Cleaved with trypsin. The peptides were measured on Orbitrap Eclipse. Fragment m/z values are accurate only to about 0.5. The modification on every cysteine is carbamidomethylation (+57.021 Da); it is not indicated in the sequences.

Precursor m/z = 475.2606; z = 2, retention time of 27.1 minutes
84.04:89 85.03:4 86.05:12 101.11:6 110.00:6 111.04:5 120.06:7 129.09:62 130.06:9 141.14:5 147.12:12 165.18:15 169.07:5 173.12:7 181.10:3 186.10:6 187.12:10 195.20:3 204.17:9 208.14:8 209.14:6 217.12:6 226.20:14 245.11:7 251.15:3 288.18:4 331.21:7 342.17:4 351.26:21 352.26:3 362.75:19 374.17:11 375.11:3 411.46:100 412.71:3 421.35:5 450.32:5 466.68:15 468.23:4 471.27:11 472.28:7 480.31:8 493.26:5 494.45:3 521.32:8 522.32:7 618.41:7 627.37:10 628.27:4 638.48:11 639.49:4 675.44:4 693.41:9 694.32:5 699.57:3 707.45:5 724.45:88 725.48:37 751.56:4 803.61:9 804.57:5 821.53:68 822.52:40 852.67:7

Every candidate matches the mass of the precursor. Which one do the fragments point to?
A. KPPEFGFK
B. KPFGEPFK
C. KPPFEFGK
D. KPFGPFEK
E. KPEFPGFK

C; KPPFEFGK. b and y ions that find a matching peak: 9 for A, 7 for B, 12 for C, 7 for D and 9 for E.

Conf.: high, 99%
Fragment ions:
a1: 101.11
imm F: 120.06
y1-H2O: 129.09
y1: 147.12
y2-H2O: 186.10
y2-NH3: 187.12
y2: 204.17
b2-H2O: 208.14
b2: 226.20
y3: 351.26
y3 isotope: 352.26
y6^2: 362.75
y7^2: 411.46
y4: 480.31
y5: 627.37
y5 isotope: 628.27
y6-NH3: 707.45
y6: 724.45
y6 isotope: 725.48
y7: 821.53
y7 isotope: 822.52